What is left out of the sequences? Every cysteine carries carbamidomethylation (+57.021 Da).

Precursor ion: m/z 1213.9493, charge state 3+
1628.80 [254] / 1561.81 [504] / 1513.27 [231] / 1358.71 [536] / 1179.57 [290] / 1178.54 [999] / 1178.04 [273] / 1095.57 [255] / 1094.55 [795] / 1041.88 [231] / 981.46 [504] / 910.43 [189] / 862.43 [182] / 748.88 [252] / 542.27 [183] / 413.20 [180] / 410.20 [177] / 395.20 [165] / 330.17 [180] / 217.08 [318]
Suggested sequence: SEITSPPSQPVQQPELKIEENTILATGLEDYGR
ID confidence: fairly confident, 90%
PTMs: none | Elemental formula: C158H255N41O57 | Monoisotopic mass: 3638.8316 Da | Error: -1.5 ppm | Bonds covered: 8 of 32 | Observed mass: 3638.826 Da | Residues the ladder does not order: S1-E2, T4-S5, P7-I23, T26-D30, Y31-R33
Interpreted peaks: b2 (217.08); b3 (330.17); y3 (395.20); PPSQ internal (410.20); b4-H2O (413.20); y8 (910.43); y9 (981.46); y10 (1094.55); y27²⁺ (1513.27); y28²⁺ (1561.81)

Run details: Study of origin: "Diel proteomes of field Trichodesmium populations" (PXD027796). Sample details: organism: Trichodesmium; material: colonies of mixed morphology; setting: open ocean surface, subtropical Atlantic; extract: SDS protein extract, tryptic digest. Proteolysis was carried out with trypsin. The mass spectrometer used for acquisition was Q Exactive HF.